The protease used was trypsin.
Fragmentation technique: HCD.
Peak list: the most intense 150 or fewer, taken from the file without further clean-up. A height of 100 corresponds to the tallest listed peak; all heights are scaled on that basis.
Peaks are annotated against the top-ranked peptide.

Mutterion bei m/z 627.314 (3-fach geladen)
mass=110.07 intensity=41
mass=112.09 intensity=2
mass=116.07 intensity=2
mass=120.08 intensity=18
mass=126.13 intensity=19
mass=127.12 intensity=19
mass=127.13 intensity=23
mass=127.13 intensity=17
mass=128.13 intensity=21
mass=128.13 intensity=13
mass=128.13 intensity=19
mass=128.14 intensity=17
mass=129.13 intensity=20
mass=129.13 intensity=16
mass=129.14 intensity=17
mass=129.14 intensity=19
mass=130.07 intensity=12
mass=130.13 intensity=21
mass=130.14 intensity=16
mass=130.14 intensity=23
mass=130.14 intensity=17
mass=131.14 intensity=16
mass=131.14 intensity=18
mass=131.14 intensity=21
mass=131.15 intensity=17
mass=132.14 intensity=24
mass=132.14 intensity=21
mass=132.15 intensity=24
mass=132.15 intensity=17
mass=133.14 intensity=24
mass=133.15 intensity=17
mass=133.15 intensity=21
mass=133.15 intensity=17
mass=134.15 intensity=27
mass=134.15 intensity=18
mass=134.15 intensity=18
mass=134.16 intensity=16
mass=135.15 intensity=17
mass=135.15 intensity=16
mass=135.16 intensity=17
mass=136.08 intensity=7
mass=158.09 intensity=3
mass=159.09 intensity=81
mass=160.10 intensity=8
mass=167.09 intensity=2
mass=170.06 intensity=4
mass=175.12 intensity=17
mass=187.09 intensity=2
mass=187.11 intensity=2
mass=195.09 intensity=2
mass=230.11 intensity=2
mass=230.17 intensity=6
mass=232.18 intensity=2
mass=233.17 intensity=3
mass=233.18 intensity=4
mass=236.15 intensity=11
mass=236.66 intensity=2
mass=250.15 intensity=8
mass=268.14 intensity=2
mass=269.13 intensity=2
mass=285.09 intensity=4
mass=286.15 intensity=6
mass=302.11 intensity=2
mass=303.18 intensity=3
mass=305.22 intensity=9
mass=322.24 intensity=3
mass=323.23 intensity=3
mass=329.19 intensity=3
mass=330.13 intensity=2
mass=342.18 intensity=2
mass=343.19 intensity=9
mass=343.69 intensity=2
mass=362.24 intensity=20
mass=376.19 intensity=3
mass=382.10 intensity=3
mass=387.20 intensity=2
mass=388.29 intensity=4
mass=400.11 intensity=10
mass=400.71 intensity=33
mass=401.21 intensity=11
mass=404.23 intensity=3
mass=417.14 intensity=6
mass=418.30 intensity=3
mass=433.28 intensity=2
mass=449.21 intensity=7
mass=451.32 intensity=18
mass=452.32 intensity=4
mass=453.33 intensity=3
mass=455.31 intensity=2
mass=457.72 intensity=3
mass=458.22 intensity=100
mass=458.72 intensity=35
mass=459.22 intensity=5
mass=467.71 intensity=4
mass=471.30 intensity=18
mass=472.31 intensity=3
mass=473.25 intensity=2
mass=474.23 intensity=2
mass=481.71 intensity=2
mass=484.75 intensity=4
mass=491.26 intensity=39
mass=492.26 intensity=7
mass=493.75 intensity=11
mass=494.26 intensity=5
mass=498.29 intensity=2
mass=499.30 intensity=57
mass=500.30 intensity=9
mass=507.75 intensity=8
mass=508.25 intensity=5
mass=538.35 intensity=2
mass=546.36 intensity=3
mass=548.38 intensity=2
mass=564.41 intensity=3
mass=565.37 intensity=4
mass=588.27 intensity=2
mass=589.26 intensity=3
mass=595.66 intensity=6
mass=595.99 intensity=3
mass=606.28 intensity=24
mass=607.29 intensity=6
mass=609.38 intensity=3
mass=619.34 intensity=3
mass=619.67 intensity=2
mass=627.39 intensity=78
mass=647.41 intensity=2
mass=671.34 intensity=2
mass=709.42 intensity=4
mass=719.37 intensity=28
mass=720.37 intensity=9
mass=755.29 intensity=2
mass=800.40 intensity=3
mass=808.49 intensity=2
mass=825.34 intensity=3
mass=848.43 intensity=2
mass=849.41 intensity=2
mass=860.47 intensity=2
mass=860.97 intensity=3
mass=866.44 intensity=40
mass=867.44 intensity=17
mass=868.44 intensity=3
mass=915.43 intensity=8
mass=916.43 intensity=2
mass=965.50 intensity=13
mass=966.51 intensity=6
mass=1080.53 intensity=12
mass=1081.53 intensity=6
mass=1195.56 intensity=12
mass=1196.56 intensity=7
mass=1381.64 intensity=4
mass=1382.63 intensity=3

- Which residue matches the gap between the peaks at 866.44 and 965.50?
  Taking the difference yields 99.06, in agreement with valine (V), residue mass 99.07.

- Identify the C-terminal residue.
  R (arginine).

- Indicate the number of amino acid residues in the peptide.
  It has 13 residues.

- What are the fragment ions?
  175.12 = y1 +R | 303.18 = y2 +Q | 404.23 = y3 +T | 491.26 = y4 +S | 606.28 = y5 +D | 719.37 = y6 +L | 866.44 = y7 +F | 965.50 = y8 +V | 1080.53 = y9 +D | 1195.56 = y10 +D | 1381.64 = y11 +W | 362.24 = b1 +(+304.21)-G | 499.30 = b2 +H | 250.15 = b2(2+) | 343.19 = b3(2+) +W | 800.40 = b4 +D | 400.71 = b4(2+) | 915.43 = b5 +D | 458.22 = b5(2+) | 507.75 = b6(2+) +V | 158.09 = y1-17 | 286.15 = y2-17 | 387.20 = y3-17 | 473.25 = y4-18 | 474.23 = y4-17 | 588.27 = y5-18 | 589.26 = y5-17 | 848.43 = y7-18 | 849.41 = y7-17 | 449.21 = b5-18(2+) | 471.30 = a2 | 230.11 = TQ internal | 302.11 = WD internal | 330.13 = DDV internal | 376.19 = FLD internal | 417.14 = WDD internal | 110.07 = immonium H | 112.09 = immonium R-17 | 120.08 = immonium F | 159.09 = immonium W | 305.22 = intact tag | 126.13 = reporter | 127.12 = reporter | 127.13 = reporter | 127.13 = reporter | 128.13 = reporter | 128.13 = reporter | 128.13 = reporter | 128.14 = reporter | 129.13 = reporter | 129.13 = reporter | 129.14 = reporter | 129.14 = reporter | 130.13 = reporter | 130.14 = reporter | 130.14 = reporter | 130.14 = reporter | 131.14 = reporter | 131.14 = reporter | 131.14 = reporter | 131.15 = reporter | 132.14 = reporter | 132.14 = reporter | 132.15 = reporter | 132.15 = reporter | 133.14 = reporter | 133.15 = reporter | 133.15 = reporter | 133.15 = reporter | 134.15 = reporter | 134.15 = reporter | 134.15 = reporter | 134.16 = reporter | 135.15 = reporter | 135.15 = reporter | 135.16 = reporter | 160.10 = immonium W 13C | 343.69 = b3(2+) 13C | 401.21 = b4(2+) 13C | 458.72 = b5(2+) 13C | 459.22 = b5(2+) 13C2 | 472.31 = a2 13C | 492.26 = y4 13C | 500.30 = b2 13C | 508.25 = b6(2+) 13C | 607.29 = y5 13C | 720.37 = y6 13C | 867.44 = y7 13C | 868.44 = y7 13C2 | 916.43 = b5 13C | 966.51 = y8 13C | 1081.53 = y9 13C | 1196.56 = y10 13C | 1382.63 = y11 13C

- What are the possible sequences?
  (+304.21)-GHWDDVFLDSTQR (prob. 99%)

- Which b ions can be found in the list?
  b1, b2, b3, b4, b5 and b6.

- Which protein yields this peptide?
  RNA polymerase II-associated protein 3 (RPAP3, Q9H6T3), residues 401 to 413.

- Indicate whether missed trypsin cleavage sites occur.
  Missed sites: 0.